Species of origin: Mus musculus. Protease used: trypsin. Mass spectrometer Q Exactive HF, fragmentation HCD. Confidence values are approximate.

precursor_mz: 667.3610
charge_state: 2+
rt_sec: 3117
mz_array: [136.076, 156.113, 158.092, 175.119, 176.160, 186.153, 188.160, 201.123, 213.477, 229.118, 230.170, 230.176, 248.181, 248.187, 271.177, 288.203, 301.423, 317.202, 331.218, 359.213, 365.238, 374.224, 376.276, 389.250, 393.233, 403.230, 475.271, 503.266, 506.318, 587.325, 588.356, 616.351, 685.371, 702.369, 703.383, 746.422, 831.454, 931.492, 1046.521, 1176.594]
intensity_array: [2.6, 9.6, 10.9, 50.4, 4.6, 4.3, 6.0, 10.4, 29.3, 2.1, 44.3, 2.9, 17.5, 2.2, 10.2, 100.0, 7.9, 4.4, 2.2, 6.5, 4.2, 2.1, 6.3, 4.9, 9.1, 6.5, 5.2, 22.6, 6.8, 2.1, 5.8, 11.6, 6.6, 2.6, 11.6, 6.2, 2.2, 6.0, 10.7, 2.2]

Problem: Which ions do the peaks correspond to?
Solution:
y1-NH3: 158.092
y1: 175.119
internal IS: 201.123
internal ID: 229.118
whole tag: 230.170
y2-NH3: 271.177
y2: 288.203
b1: 317.202
b2: 374.224
y3: 403.230
a3: 475.271
b3: 503.266
a4: 588.356
b4: 616.351
b5-H2O: 685.371
b5: 703.383
y7: 831.454
b7: 931.492
b8: 1046.521

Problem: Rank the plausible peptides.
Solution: [TMT6plex]-SGEISIDDIR 0.99

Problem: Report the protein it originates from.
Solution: Neuropilin-2 (Nrp2, O35375), residues 781 to 790.

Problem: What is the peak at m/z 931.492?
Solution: mz=931.492; ion=b7; description=the first 7 residues (SGEISID), charge 1+